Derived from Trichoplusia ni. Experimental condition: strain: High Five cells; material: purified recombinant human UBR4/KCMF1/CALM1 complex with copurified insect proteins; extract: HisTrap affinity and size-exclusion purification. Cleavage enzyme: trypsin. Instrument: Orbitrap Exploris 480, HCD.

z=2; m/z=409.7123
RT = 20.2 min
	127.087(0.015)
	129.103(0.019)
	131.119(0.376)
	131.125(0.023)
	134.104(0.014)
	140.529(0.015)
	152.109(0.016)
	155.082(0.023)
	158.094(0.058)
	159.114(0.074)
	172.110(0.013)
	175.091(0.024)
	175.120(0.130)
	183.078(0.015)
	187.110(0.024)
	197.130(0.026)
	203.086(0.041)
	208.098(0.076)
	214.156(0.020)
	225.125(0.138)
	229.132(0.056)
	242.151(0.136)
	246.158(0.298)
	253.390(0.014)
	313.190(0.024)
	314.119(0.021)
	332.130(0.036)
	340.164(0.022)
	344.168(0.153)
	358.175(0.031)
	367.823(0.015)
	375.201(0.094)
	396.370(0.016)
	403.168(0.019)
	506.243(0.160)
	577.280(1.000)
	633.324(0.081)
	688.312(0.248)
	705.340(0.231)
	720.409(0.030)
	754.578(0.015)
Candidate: LQAMEAR (secure, 99%)
Mods: none | Chemical formula: C33H59N11O11S | Calculated monoisotopic mass: 817.4116 Da | Precursor mass error: -1.9 ppm | Bonds covered: 6 of 6 | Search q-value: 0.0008 | Observed mass: 817.410 Da
Peak identities:
- 175.120: y1
- 246.158: y2
- 375.201: y3
- 506.243: y4
- 577.280: y5
- 705.340: y6
- 242.151: b2
- 313.190: b3
- 158.094: y1-NH3
- 229.132: y2-NH3
- 358.175: y3-NH3
- 688.312: y6-NH3
- 344.168: y6-H2O++
- 225.125: b2-NH3
- 214.156: a2
- 175.091: AM-CO internal
- 203.086: AM internal
- 314.119: AME-H2O internal
- 332.130: AME internal
- 403.168: AMEA internal